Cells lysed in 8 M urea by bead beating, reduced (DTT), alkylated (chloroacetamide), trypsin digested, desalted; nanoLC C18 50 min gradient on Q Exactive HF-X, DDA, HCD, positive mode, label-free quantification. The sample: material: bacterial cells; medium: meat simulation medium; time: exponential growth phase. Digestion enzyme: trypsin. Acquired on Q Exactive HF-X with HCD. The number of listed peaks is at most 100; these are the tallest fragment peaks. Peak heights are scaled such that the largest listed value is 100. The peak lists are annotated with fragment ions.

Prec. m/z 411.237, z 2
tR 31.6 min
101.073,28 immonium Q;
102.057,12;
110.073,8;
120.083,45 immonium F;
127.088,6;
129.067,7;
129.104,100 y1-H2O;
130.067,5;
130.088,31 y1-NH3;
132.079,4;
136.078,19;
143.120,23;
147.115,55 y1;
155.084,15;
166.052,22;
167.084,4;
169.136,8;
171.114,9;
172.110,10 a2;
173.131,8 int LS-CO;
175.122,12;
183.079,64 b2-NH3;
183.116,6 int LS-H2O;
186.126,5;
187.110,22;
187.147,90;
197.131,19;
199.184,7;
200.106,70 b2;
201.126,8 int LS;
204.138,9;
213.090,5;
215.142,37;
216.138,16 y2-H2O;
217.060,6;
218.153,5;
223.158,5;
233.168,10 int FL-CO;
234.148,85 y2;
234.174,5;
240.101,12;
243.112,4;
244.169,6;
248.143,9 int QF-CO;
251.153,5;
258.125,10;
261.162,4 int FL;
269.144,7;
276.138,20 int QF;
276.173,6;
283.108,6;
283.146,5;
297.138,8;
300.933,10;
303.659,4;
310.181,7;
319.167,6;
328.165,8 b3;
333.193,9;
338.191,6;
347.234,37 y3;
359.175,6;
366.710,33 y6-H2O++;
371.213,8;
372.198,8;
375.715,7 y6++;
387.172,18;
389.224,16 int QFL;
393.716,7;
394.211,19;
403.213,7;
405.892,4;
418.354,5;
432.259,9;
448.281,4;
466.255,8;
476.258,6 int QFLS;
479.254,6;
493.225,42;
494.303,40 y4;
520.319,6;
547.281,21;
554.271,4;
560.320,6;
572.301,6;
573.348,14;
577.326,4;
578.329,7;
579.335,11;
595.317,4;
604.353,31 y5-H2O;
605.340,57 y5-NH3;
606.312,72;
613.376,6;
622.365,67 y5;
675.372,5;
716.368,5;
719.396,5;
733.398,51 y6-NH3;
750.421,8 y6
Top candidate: AQQFLSK
Probability: 99%
Could also be: none in contention
Calculated mass: 820.4443 Da; Intensity explained: 53%; Bonds covered: 6 of 6; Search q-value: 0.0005; Precursor neutral mass: 820.459 Da